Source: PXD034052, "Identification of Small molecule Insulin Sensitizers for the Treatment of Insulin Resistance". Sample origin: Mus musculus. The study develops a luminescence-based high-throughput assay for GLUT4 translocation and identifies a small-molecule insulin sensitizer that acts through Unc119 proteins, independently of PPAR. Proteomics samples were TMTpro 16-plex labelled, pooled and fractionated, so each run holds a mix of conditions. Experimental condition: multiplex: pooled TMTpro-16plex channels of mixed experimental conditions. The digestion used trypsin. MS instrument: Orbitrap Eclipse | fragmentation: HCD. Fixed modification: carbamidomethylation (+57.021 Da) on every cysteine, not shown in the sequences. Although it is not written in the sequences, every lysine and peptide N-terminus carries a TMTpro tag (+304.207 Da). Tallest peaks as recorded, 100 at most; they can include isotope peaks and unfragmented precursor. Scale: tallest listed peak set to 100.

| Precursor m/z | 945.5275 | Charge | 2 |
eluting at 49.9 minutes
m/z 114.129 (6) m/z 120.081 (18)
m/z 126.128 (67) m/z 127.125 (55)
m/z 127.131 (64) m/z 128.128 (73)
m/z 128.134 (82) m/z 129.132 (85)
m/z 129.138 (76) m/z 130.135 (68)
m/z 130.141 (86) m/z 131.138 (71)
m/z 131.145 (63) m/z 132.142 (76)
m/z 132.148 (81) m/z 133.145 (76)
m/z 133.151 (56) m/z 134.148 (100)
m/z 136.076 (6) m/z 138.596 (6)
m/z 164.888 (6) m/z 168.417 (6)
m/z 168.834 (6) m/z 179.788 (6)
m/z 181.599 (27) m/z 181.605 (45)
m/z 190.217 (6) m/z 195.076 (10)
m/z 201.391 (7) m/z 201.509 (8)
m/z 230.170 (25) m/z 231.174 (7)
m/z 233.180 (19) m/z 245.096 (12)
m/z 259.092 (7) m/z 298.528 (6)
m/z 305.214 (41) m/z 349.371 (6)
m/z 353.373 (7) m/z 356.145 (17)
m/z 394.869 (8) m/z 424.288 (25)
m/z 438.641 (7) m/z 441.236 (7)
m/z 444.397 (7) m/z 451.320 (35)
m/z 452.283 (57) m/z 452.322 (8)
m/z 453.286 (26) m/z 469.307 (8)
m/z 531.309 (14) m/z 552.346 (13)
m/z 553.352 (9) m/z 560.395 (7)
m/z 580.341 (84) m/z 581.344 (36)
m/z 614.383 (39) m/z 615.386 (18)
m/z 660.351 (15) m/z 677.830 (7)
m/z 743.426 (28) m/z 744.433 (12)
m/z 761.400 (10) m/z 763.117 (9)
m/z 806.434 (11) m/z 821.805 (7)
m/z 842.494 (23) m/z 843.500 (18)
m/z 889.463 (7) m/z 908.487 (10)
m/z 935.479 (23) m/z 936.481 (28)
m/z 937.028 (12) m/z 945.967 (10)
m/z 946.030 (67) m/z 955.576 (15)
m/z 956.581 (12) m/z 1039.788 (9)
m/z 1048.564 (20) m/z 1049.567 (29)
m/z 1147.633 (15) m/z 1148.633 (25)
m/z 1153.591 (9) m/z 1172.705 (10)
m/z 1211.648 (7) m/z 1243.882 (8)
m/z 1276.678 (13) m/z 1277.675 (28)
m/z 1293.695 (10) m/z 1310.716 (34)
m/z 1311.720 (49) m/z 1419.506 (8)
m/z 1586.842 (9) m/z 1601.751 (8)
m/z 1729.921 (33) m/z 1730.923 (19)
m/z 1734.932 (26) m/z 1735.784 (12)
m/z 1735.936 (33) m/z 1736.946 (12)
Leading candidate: FQPEELVEYK (prob. 99%)
Mods: only the fixed ones
Share of listed intensity explained: 72%
Bonds covered: 8 of 9
Protein match: Nucleoside diphosphate kinase A (Nme1, P15532)
Observed mass: 1889.040 Da
Peptide ends: one end was not made by the enzyme
Residues whose order the peaks leave open: P3-E4
Assignments:
ion	m/z
Imm-F	120.081
reporter ion	126.128
reporter ion	127.125
reporter ion	127.131
reporter ion	128.128
reporter ion	128.134
reporter ion	129.132
reporter ion	129.138
reporter ion	130.135
reporter ion	130.141
reporter ion	131.138
reporter ion	131.145
reporter ion	132.142
reporter ion	132.148
reporter ion	133.145
reporter ion	133.151
reporter ion	134.148
Imm-Y	136.076
tag ion	305.214
internal-PEE	356.145
a1	424.288
y1	451.320
b1	452.283
y1 iso1	452.322
b1 iso1	453.286
a2	552.346
a2 iso1	553.352
b2	580.341
b2 iso1	581.344
y2	614.383
y2 iso1	615.386
y3	743.426
y3 iso1	744.433
b4	806.434
y4	842.494
y4 iso1	843.500
b5	935.479
y5	955.576
y5 iso1	956.581
b6	1048.564
b7	1147.633
b8	1276.678
y8-NH3	1293.695
y8	1310.716
y8 iso1	1311.720